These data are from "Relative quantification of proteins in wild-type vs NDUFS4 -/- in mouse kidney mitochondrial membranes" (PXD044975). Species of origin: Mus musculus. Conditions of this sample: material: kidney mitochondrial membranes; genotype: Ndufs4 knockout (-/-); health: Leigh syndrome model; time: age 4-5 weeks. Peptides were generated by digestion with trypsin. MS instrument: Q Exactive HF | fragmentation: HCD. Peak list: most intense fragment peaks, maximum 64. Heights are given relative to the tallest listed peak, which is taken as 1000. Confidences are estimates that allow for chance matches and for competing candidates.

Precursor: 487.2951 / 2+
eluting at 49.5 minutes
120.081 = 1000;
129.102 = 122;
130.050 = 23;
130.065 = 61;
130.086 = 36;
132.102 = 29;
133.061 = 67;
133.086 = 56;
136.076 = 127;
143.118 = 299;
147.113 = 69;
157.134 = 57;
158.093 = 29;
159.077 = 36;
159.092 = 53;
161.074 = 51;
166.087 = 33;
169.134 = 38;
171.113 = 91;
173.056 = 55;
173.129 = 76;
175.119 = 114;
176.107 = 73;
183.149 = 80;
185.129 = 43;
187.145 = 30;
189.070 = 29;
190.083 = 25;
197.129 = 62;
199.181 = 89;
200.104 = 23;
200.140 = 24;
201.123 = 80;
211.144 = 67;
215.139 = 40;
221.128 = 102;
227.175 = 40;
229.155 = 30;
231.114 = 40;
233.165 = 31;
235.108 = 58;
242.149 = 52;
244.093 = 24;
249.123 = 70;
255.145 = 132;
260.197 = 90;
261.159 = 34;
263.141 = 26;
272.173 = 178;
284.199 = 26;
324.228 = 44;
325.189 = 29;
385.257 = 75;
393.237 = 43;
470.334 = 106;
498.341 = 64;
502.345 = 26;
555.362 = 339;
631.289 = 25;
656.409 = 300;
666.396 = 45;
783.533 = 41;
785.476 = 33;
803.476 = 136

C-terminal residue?
R = arginine.

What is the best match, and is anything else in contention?
* GLFTGLIPR, 0.99

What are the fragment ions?
  175.119 y1 +R
  272.173 y2 +P
  385.257 y3 +I
  498.341 y4 +L
  555.362 y5 +G
  656.409 y6 +T
  803.476 y7 +F
  171.113 b2 +GL
  158.093 y1-17
  255.145 y2-17
  393.237 y7-18^2
  143.118 a2
  159.077 internal-TG
  183.149 internal-IP-28
  199.181 internal-LI-28
  211.144 internal-IP
  221.128 internal-FT-28
  227.175 internal-LI
  231.114 internal-FT-18
  233.165 internal-LF-28
  249.123 internal-FT
  261.159 internal-LF
  284.199 internal-GLI
  324.228 internal-LIP
  120.081 imm(F)

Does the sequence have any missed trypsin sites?
Missed cleavages: none.

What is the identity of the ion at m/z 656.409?
It is y6 at m/z 656.409: the last 6 residues (TGLIPR), charge 1+.

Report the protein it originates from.
Mitochondrial glutathione transporter SLC25A40 (Slc25a40, Q8BGP6), residues 299 to 307.